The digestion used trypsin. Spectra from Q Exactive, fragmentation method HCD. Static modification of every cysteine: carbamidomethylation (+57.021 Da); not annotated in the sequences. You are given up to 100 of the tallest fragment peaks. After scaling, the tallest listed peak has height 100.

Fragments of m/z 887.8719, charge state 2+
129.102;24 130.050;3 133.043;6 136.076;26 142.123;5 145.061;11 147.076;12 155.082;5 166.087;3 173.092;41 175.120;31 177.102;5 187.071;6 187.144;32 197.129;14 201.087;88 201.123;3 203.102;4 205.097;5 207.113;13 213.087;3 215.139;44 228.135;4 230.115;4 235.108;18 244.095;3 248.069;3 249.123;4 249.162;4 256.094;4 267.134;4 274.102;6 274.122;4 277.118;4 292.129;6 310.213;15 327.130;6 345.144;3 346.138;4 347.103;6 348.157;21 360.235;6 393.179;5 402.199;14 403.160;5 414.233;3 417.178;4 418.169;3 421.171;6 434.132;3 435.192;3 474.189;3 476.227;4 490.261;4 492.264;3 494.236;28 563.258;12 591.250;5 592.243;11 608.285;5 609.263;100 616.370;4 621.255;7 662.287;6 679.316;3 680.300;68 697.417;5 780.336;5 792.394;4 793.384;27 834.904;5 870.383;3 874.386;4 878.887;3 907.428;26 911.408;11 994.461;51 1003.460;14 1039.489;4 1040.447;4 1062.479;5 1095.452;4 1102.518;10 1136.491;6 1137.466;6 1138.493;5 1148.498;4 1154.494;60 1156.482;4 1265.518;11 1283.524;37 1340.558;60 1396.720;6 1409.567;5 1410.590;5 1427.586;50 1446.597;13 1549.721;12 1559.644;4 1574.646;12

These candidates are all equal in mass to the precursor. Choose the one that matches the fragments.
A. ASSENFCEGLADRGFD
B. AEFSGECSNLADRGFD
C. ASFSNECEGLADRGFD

AEFSGECSNLADRGFD, labeled B.

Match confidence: 0.99
Identified fragments:
Imm-C(cam): 133.043
internal-SG: 145.061
a2: 173.092
internal-GF-CO: 177.102
internal-GE: 187.071
b2: 201.087
internal-GF: 205.097
internal-FS-CO: 207.113
internal-NL: 228.135
internal-FS: 235.108
internal-CS: 248.069
internal-EF-CO: 249.123
internal-SGE-H2O: 256.094
internal-SGE: 274.102
internal-EF: 277.118
internal-FSG: 292.129
internal-GEC: 347.103
b3: 348.157
b4-H2O: 417.178
internal-EFSG: 421.171
internal-SGEC: 434.132
b4: 435.192
y4-H2O: 476.227
y4: 494.236
y5-H2O: 591.250
y5-NH3: 592.243
y5: 609.263
b6: 621.255
y6-H2O: 662.287
y6: 680.300
y7: 793.384
y8: 907.428
y9: 994.461
b10: 1095.452
y10-H2O: 1136.491
y10-NH3: 1137.466
y10: 1154.494
y11-H2O: 1265.518
y11: 1283.524
y12: 1340.558
y13-H2O: 1409.567
y13: 1427.586
y14: 1574.646